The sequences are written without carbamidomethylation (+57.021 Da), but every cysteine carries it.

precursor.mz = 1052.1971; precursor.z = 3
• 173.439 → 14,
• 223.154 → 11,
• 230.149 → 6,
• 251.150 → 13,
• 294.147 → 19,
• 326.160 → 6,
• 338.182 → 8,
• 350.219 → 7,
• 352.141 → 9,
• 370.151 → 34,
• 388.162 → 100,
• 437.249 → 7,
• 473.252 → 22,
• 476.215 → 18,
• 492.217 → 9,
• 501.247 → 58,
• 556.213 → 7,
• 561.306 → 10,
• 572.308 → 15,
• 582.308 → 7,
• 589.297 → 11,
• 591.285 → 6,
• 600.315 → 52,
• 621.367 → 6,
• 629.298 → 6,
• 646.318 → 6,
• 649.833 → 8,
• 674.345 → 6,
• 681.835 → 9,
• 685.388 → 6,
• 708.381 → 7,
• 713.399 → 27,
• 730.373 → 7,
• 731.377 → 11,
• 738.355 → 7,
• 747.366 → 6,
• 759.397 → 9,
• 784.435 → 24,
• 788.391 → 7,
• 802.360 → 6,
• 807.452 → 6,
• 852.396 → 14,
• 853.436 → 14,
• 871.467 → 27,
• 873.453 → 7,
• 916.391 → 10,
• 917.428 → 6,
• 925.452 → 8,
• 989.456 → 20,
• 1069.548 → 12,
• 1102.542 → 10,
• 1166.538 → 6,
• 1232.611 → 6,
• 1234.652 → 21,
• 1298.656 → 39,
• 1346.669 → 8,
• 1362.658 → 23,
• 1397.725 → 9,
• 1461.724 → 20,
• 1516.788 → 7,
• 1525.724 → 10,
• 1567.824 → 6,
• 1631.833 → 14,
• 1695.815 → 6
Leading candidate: YSHIVIASPTYNLGIYPVIHNFVM[+15.9949]DM[+15.9949]K (50%) / YSHLVIASPTYNLGIYPVIHNFVM[+15.9949]DM[+15.9949]K (50%)
Mass alone cannot separate the I and L versions.
Interpreted peaks under the best match: 294.15 -> y2 | 556.21 -> y4 | 802.36 -> y6 | 916.39 -> y7 | 1166.54 -> y9 | 1362.66 -> y11 | 681.84 -> y11++ | 1525.72 -> y12 | 1695.82 -> y14 | 388.16 -> b3 | 501.25 -> b4 | 600.32 -> b5 | 713.40 -> b6 | 784.44 -> b7 | 871.47 -> b8 | 1069.55 -> b10 | 1232.61 -> b11 | 1346.67 -> b12 | 730.37 -> b13++ | 1516.79 -> b14 | 230.15 -> y2-CH4SO | 591.29 -> y5-CH4SO | 738.36 -> y6-CH4SO | 852.40 -> y7-CH4SO | 989.46 -> y8-CH4SO | 1102.54 -> y9-CH4SO | 1298.66 -> y11-CH4SO | 649.83 -> y11-CH4SO++ | 1461.72 -> y12-CH4SO | 1631.83 -> y14-CH4SO | 370.15 -> b3-H2O | 582.31 -> b5-H2O | 473.25 -> a4 | 223.15 -> internal HI-CO | 251.15 -> internal HI | 338.18 -> internal SHI | 350.22 -> internal HIV | 437.25 -> internal SHIV | 476.22 -> internal PTYN | 589.30 -> internal PTYNL | 646.32 -> internal PTYNLG | 708.38 -> internal PVIHNF

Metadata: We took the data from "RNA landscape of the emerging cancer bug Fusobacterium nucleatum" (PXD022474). The biological material was derived from Fusobacterium nucleatum subsp. nucleatum ATCC 23726. Sample conditions: strain: ATCC 23726. The enzyme used for digestion was trypsin. Spectra were acquired by HCD fragmentation; the instrument was Orbitrap Fusion.